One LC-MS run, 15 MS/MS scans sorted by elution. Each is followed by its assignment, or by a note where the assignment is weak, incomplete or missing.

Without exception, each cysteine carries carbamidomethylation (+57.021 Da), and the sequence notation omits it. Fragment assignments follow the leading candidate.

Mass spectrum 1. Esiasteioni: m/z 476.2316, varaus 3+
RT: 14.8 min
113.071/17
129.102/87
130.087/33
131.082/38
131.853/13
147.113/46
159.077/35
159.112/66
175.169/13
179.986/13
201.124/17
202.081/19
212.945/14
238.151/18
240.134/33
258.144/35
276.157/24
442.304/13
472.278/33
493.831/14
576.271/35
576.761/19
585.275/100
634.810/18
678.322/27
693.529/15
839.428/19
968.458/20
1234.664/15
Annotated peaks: y1 at 147.113; y2 at 276.157; y4 at 472.278; y7 at 839.428; y8 at 968.458; y10++ at 585.275; y11++ at 634.810; y12++ at 678.322; b2 at 159.077; b3 at 258.144; b11++ at 576.271; y1-H2O at 129.102; y1-NH3 at 130.087; y10-NH3++ at 576.761; b3-H2O at 240.134; a2 at 131.082; internal-SN at 202.081
Call: ASVSNEEHTPVEK
How sure: firm, 99%
Could also be: nothing close
Modified residues: none
Chemical formula: C59H95N17O24
Share of listed intensity explained: 73%
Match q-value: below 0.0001

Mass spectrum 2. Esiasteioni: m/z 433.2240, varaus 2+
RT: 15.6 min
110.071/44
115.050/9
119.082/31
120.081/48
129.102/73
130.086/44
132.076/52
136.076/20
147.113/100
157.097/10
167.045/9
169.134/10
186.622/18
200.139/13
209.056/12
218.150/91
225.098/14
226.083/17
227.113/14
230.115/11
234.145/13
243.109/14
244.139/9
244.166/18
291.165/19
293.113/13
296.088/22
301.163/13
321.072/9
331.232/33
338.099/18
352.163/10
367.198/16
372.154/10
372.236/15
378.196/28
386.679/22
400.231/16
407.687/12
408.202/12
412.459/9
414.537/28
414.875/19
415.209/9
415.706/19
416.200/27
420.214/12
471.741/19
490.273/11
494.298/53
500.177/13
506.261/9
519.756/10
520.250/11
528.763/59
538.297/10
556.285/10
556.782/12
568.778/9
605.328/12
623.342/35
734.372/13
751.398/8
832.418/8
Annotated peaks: y1 at 147.113; y2 at 218.150; y3 at 331.232; y4 at 494.298; y5 at 623.342; y6 at 751.398; b2 at 243.109; b3 at 372.154; y1-H2O at 129.102; y1-NH3 at 130.086; y2-H2O at 200.139; y5-H2O at 605.328; y6-NH3 at 734.372; y6-H2O++ at 367.198; b2-H2O at 225.098; b2-NH3 at 226.083; imm(Y) at 136.076
Call: NQEYIAK
How sure: firm, 99%
Could also be: nothing close
Modified residues: none
Chemical formula: C38H60N10O13
Share of listed intensity explained: 41%
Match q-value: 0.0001
Likely interfering peptide: SRGVEAARDNM(ox)FSGSK, charge 4, m/z 432.71; its peaks: y2 at 234.145; b2 at 244.139; y3 at 291.165; b3 at 301.163; y4 at 378.196; b4 at 400.231

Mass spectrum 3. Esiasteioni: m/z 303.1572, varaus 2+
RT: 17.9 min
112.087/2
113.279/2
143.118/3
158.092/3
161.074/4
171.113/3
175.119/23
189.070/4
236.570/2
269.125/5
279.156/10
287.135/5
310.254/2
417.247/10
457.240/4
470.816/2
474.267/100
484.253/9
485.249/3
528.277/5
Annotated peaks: y6 at 474.267; y6-NH3 at 457.240
Call: MVGGGGK
How sure: tentative, 45%
Could also be: MGVGGGK (speculative, 5%); something else (tentative, 50%)
Two adjacent residues could be the other way round.

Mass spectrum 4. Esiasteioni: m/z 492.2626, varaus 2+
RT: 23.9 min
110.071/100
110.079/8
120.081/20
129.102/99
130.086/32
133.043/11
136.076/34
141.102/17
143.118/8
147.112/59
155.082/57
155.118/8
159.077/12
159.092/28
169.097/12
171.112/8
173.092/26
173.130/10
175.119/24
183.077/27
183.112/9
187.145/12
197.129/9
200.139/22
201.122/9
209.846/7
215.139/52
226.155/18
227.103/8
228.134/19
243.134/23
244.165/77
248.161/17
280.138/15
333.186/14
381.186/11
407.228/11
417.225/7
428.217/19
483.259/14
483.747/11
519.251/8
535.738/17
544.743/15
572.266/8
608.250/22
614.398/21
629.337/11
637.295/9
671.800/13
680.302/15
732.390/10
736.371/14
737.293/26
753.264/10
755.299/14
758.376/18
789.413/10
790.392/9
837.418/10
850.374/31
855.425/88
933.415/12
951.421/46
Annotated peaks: y1 at 147.112; y2 at 248.161; y5 at 629.337; y6 at 758.376; y7 at 855.425; y7++ at 428.217; b2 at 226.155; b6 at 736.371; b7 at 837.418; y1-H2O at 129.102; y1-NH3 at 130.086; b5-NH3 at 572.266; precursor-H2O++ at 483.259; precursor-NH3++ at 483.747; imm(F) at 120.081
Call: KPESFFTK
How sure: firm, 99%
Could also be: nothing close
Modified residues: none
Chemical formula: C47H70N10O13
Share of listed intensity explained: 31%
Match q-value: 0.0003
Likely interfering peptide: LEAAHTLEDCASR, charge 3, m/z 491.56; its peaks: y1 at 175.119; b2 at 243.134; y3 at 333.186; y5 at 608.250; y6 at 737.293; y7 at 850.374; y8 at 951.421

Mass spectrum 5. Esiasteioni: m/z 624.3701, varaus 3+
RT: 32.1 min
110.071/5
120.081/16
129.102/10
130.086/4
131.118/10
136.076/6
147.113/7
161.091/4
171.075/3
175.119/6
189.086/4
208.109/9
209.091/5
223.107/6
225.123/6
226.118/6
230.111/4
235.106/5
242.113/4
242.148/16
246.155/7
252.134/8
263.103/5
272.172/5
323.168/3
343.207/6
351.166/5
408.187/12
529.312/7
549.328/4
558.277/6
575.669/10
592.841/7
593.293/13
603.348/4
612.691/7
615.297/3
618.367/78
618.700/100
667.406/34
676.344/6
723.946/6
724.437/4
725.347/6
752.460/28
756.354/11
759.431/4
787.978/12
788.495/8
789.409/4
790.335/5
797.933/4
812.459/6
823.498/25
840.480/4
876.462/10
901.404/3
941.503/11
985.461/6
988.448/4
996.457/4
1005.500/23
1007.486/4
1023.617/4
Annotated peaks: y1 at 147.113; y12++ at 667.406; y13++ at 723.946; y14++ at 752.460; y15++ at 787.978; y16++ at 823.498; b2 at 226.118; y1-H2O at 129.102; y1-NH3 at 130.086; b2-H2O at 208.109; b2-NH3 at 209.091; b4-NH3 at 351.166; b5-NH3 at 408.187; precursor-H2O+++ at 618.367; precursor-NH3+++ at 618.700
Call: QPAAGLPGRPVSRVPQLK
How sure: good, 90%
Could also be: nothing close
Modified residues: none
Chemical formula: C83H143N27O22
Share of listed intensity explained: 52%
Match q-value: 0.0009
Likely interfering peptide: LQESLM(ox)SVAPR, charge 2, m/z 623.83; its peaks: y1 at 175.119; b2 at 242.148; y2 at 272.172; y3 at 343.207; y5 at 529.312; y6 at 676.344; y8 at 876.462; y9 at 1005.500

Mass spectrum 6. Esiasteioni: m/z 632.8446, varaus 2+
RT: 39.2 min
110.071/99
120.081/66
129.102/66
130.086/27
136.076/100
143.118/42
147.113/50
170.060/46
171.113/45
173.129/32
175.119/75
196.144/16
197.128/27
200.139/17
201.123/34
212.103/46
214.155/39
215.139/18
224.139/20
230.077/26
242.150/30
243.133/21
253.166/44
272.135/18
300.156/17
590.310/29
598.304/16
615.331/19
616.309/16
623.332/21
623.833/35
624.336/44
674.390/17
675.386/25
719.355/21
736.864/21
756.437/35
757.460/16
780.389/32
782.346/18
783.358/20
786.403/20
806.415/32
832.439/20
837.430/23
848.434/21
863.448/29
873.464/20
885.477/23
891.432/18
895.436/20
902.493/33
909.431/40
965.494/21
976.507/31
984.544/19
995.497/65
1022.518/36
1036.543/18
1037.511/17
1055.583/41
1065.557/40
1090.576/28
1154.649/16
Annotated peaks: y1 at 175.119; y5 at 590.310; y6 at 719.355; y7 at 832.439; y8 at 995.497; b5 at 675.386; b7 at 863.448; b9 at 1090.576; y2-NH3 at 272.135; b2-NH3 at 253.166; precursor-NH3++ at 624.336; imm(Y) at 136.076
Call: LRYLEMGINR
How sure: firm, 99%
Could also be: nothing close
Modified residues: none
Chemical formula: C55H93N17O15S
Share of listed intensity explained: 24%
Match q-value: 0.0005

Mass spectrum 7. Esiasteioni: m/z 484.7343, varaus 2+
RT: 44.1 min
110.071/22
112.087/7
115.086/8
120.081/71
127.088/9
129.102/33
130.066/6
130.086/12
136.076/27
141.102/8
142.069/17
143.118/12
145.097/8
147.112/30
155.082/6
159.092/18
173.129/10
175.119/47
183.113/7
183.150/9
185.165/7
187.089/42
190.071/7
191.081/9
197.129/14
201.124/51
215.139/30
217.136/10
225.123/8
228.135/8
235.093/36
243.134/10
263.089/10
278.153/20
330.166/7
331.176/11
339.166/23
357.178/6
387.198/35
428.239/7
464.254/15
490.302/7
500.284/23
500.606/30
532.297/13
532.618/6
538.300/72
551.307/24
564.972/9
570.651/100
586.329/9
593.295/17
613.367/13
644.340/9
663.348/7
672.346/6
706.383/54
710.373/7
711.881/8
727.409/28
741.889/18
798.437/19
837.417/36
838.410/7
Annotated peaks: y1 at 147.112; y2 at 278.153; y4 at 464.254; y5 at 593.295; y6 at 706.383; y7 at 837.417; b2 at 263.089; y1-H2O at 129.102; y1-NH3 at 130.086; a2 at 235.093
Call: MMLESVMK
How sure: firm, 99%
Could also be: nothing close
Modified residues: none
Chemical formula: C40H73N9O12S3
Share of listed intensity explained: 21%
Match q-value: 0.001

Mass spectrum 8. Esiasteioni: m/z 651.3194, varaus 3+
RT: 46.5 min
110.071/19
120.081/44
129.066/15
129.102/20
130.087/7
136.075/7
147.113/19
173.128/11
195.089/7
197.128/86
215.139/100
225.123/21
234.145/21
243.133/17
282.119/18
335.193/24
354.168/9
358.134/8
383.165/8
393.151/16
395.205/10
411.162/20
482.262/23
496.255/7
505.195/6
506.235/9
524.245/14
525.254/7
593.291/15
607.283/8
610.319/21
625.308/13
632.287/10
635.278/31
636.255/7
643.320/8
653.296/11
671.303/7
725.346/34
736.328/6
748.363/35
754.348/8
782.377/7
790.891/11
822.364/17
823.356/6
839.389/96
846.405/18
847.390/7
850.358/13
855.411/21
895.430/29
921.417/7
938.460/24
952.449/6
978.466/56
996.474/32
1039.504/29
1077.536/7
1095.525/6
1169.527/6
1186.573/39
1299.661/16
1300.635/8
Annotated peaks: y1 at 147.113; y2 at 234.145; y3 at 335.193; y4 at 482.262; y5 at 610.319; y6 at 725.346; y7 at 839.389; y8 at 938.460; y9 at 1039.504; y10 at 1186.573; y11 at 1299.661; y14++ at 790.891; y15++ at 855.411; b2 at 243.133; y1-H2O at 129.102; y1-NH3 at 130.087; y5-NH3 at 593.291; y7-NH3 at 822.364; y14-NH3++ at 782.377; y15-H2O++ at 846.405; b2-H2O at 225.123; b3-H2O at 354.168; b6-H2O at 635.278; b7-H2O at 748.363; b8-H2O at 895.430; b9-H2O at 996.474; a2 at 215.139; internal-GH at 195.089; internal-SGH at 282.119; internal-NDQ at 358.134; internal-SGHI at 395.205; internal-ESGH at 411.162; imm(H) at 110.071; imm(F) at 120.081
Call: EIESGHIFTVNDQFTSK
How sure: firm, 99%
Could also be: nothing close
Modified residues: none
Chemical formula: C86H130N22O30
Share of listed intensity explained: 69%
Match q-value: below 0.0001

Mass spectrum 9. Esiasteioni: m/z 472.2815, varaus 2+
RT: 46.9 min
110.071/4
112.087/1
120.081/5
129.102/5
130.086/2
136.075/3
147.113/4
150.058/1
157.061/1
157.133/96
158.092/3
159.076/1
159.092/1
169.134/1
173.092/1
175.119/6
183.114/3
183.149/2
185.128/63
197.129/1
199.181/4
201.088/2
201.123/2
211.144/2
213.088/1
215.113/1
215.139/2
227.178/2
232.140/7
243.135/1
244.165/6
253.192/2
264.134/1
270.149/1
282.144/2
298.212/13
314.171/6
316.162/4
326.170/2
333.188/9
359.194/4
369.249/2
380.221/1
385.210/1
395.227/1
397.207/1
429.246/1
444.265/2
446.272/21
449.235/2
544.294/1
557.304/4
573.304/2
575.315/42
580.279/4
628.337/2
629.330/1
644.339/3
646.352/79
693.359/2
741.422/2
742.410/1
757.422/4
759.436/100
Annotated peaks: y1 at 175.119; y2 at 232.140; y3 at 333.188; y4 at 446.272; y5 at 575.315; y6 at 646.352; y7 at 759.436; y7++ at 380.221; b2 at 185.128; b3 at 298.212; b4 at 369.249; y1-NH3 at 158.092; y2-NH3 at 215.113; y3-NH3 at 316.162; y4-NH3 at 429.246; y5-H2O at 557.304; y6-H2O at 628.337; y6-NH3 at 629.330; y7-H2O at 741.422; y7-NH3 at 742.410; a2 at 157.133; internal-TG at 159.076; internal-AE-CO at 173.092; internal-LT-H2O at 197.129; internal-IL-CO at 199.181; internal-AE at 201.088; internal-LT at 215.139; internal-IL at 227.178; internal-EL at 243.135; internal-LAE at 314.171; imm(R-NH3) at 112.087
Call: AILAELTGR
How sure: firm, 99%
Could also be: nothing close
Modified residues: none
Chemical formula: C41H74N12O13
Share of listed intensity explained: 86%
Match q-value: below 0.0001

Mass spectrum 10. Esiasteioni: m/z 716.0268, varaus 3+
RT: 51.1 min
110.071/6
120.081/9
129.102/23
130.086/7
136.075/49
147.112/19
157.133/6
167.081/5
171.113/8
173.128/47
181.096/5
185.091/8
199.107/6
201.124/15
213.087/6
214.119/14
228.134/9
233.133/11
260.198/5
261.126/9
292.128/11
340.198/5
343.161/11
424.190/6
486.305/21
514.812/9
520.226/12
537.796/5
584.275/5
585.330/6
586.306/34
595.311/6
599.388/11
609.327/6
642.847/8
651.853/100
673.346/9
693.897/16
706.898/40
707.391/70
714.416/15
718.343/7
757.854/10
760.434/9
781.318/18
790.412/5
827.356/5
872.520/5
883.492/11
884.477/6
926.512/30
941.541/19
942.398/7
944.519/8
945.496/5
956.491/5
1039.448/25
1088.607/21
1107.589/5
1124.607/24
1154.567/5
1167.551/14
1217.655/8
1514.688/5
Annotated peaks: y1 at 147.112; y5 at 585.330; y8 at 926.512; y10 at 1124.607; b2 at 261.126; b3 at 424.190; b6 at 781.318; y1-H2O at 129.102; y1-NH3 at 130.086; y10-NH3 at 1107.589; a2 at 233.133; internal-NDL at 343.161; imm(H) at 110.071; imm(Y) at 136.075
Call: M(ox)LYQNDLQPTPMLHLTSK
How sure: good, 90%
Could also be: nothing close
Modified residues: oxidation on M1
Chemical formula: C94H152N24O29S2
Share of listed intensity explained: 24%
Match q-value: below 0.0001
Likely interfering peptide: KYQLNLPSYPDTECVYR, charge 3, m/z 716.01; its peaks: b6 at 760.434; y7 at 942.398; b8 at 944.519; y8 at 1039.448

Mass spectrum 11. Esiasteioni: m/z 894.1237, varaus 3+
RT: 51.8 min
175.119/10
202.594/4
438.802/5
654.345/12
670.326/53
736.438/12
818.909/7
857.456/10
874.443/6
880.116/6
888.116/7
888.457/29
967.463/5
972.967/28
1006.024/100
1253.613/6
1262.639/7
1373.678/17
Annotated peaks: y1 at 175.119; y6 at 736.438; y12 at 1373.678; y15++ at 857.456; y18++ at 1006.024; y25++ at 1262.639; b8 at 670.326; b11 at 967.463; b14++ at 654.345; b20++ at 972.967; b25++ at 1253.613; precursor-H2O+++ at 888.116; precursor-NH3+++ at 888.457
Call: RGGGVGADPAEALRPACPPDYTLALR
How sure: tentative, 60%
Could also be: something else (tentative, 40%)

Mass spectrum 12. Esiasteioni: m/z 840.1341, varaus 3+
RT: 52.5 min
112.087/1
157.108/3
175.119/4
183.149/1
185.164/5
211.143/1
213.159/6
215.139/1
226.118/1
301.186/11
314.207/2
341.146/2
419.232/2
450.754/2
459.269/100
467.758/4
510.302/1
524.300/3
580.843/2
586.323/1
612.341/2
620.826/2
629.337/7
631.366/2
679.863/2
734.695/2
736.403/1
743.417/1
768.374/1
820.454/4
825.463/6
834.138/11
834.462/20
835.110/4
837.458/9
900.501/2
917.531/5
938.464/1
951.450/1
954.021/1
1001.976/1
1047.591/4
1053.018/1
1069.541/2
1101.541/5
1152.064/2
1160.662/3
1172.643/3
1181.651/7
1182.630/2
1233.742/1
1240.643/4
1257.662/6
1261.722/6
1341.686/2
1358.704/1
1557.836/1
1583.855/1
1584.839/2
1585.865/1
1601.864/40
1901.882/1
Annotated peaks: y1 at 175.119; y8 at 917.531; y8++ at 459.269; y11 at 1257.662; y11++ at 629.337; y12 at 1358.704; y12++ at 679.863; y13++ at 736.403; y17++ at 954.021; y22++ at 1181.651; b6 at 612.341; b8 at 837.458; b8++ at 419.232; b9++ at 467.758; b10 at 1047.591; b10++ at 524.300; b11++ at 580.843; b12 at 1261.722; b12++ at 631.366; b15 at 1601.864; b22++ at 1172.643; y1-H2O at 157.108; y8-NH3 at 900.501; y8-NH3++ at 450.754; y11-NH3 at 1240.643; y11-NH3++ at 620.826; y12-NH3 at 1341.686; b15-H2O at 1583.855; b15-NH3 at 1584.839; precursor-H2O+++ at 834.138; precursor-NH3+++ at 834.462; internal-PL-CO at 183.149; internal-PL at 211.143; internal-TL at 215.139; internal-PQ at 226.118; internal-PQD at 341.146; imm(R-NH3) at 112.087
Call: RPGTLSPQPLLTPQDPAALSFRR
How sure: good, 90%
Could also be: nothing close
Modified residues: none
Chemical formula: C112H184N34O32
Share of listed intensity explained: 80%
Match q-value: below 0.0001

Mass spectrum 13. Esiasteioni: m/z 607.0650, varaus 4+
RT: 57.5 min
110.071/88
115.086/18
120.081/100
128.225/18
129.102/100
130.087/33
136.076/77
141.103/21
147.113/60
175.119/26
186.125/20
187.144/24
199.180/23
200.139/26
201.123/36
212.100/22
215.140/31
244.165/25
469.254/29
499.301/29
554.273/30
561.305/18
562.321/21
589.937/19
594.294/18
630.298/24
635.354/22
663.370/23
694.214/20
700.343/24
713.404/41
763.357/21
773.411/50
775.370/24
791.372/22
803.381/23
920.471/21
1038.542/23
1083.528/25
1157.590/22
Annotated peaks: y1 at 147.113; y5 at 562.321; y6 at 663.370; y9 at 920.471; y10 at 1083.528; b5 at 630.298; y1-H2O at 129.102; y1-NH3 at 130.087; imm(Y) at 136.076
Call: KNQMQIASTLLNYGAETNTVTK
How sure: good, 90%
Could also be: nothing close
Modified residues: none
Chemical formula: C103H173N29O36S
Share of listed intensity explained: 30%
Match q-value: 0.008

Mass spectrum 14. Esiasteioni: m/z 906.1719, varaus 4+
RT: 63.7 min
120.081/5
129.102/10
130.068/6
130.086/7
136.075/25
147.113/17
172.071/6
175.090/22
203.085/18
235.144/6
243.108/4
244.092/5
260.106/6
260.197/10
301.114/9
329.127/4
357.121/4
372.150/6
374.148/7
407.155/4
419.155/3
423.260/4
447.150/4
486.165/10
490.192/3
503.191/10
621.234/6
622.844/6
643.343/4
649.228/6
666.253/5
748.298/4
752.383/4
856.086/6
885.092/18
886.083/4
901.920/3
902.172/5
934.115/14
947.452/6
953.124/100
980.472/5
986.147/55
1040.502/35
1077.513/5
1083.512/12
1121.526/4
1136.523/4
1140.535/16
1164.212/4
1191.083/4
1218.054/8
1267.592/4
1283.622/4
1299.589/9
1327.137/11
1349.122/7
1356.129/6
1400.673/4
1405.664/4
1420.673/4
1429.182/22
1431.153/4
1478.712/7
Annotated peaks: y1 at 147.113; y2 at 260.197; y3 at 423.260; y5 at 643.343; y10++ at 622.844; y13++ at 752.383; y20++ at 1191.083; y22++ at 1283.622; y22+++ at 856.086; y23++ at 1327.137; y23+++ at 885.092; y24++ at 1400.673; y24+++ at 934.115; y25++ at 1429.182; y25+++ at 953.124; y26++ at 1478.712; y26+++ at 986.147; y27+++ at 1040.502; y28+++ at 1083.512; y29+++ at 1121.526; y31+++ at 1164.212; b2 at 203.085; b3 at 260.106; b4 at 374.148; b5 at 503.191; b6 at 666.253; y1-H2O at 129.102; y1-NH3 at 130.086; y25-NH3++ at 1420.673; b4-NH3 at 357.121; b5-NH3 at 486.165; b6-NH3 at 649.228; b7-NH3 at 748.298; a2 at 175.090; precursor-NH3++++ at 901.920; internal-GN at 172.071; internal-AGN at 243.108; internal-NE at 244.092; internal-GNE at 301.114; internal-AGNE at 372.150; internal-NEY at 407.155; imm(F) at 120.081; imm(Y) at 136.075; precursor-NH3++++ isotope at 902.172
Call: MAGNEYVGFSNATFQSERESGDRNFAIGYYLK
How sure: firm, 99%
Could also be: nothing close
Modified residues: none
Chemical formula: C160H233N43O52S
Share of listed intensity explained: 82%
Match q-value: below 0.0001

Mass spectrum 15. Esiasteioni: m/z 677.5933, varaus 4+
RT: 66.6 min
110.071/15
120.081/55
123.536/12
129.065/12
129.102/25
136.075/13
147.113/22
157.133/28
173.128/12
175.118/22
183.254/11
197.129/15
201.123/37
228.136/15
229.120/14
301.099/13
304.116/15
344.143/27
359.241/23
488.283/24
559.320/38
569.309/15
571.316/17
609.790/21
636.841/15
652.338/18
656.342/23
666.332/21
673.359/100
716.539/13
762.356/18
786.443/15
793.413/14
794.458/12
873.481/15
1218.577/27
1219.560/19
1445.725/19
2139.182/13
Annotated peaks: y1 at 175.118; y3 at 359.241; y4 at 488.283; y5 at 559.320; y6 at 673.359; y7 at 786.443; y8 at 873.481; b2 at 229.120; b3 at 344.143; b10 at 1218.577; b10++ at 609.790; b11++ at 666.332; y6-NH3 at 656.342; y15-H2O++ at 793.413; a2 at 201.123; internal-NI at 228.136; internal-TDS at 304.116; imm(F) at 120.081
Call: IDDIFERSQNIITDSSSLNAEAIR
How sure: good, 90%
Could also be: nothing close
Modified residues: none
Chemical formula: C114H187N33O43
Share of listed intensity explained: 60%
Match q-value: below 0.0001

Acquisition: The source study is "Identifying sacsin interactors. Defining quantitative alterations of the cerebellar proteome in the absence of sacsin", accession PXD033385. Species in the dataset: Homo sapiens and Mus musculus. Sample conditions: strain: C57BL/6; material: cerebellum; genotype: wild type; extract: whole tissue lysate (8 M urea); method: Orbitrap Exploris 480. Protease used: trypsin. Fragmented using HCD.